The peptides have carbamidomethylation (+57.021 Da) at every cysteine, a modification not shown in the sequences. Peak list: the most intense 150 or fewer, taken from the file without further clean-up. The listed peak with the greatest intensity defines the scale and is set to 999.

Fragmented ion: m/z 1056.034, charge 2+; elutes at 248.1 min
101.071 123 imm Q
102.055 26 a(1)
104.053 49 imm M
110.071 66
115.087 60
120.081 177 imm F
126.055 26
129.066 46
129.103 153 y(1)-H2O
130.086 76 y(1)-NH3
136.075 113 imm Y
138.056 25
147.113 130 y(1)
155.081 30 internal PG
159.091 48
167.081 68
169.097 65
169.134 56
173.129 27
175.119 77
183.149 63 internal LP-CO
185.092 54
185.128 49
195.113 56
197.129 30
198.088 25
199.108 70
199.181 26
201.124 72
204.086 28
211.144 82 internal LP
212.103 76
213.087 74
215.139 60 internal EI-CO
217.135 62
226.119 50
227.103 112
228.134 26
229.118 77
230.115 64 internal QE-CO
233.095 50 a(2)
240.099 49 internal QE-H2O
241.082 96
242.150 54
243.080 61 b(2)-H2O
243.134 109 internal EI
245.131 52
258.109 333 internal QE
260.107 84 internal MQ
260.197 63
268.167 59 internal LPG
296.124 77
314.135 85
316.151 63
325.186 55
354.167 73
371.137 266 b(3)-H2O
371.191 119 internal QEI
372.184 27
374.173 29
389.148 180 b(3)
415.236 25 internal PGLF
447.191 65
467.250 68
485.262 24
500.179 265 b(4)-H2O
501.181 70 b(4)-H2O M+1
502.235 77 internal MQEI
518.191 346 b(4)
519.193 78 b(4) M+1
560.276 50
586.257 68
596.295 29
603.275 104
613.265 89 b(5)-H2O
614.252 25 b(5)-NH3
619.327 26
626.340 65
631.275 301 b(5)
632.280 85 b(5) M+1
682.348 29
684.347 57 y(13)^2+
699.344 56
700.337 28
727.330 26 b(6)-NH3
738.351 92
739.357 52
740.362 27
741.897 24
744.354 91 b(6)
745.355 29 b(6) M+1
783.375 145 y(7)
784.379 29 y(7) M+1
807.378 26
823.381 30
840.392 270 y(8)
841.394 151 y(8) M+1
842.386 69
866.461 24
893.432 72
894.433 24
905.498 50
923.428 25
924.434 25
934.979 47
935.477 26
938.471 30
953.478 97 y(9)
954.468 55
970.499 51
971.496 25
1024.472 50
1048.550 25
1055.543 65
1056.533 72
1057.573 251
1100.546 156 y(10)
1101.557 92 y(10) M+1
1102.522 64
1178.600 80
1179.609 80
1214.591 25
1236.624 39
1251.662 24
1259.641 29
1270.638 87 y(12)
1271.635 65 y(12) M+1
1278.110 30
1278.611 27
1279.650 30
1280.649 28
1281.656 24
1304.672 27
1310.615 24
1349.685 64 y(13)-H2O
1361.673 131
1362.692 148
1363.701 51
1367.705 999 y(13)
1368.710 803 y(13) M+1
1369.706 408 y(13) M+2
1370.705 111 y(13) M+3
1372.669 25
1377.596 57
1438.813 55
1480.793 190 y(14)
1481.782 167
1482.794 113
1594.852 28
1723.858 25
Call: EMQEILPGLFLGPYSSAMK
Confidence in the match: fairly high
Elemental formula: C96H151N21O28S2; Monoisotopic mass: 2110.0479 Da; Share of listed intensity explained: 59%; Protein match: Serine/threonine/tyrosine-interacting protein (STYX, Q8WUJ0)

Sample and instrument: The sample comes from Homo sapiens. Recorded for this sample: material: cell line; strain: A2780. The proteins underwent trypsin digestion. Fragmentation: HCD.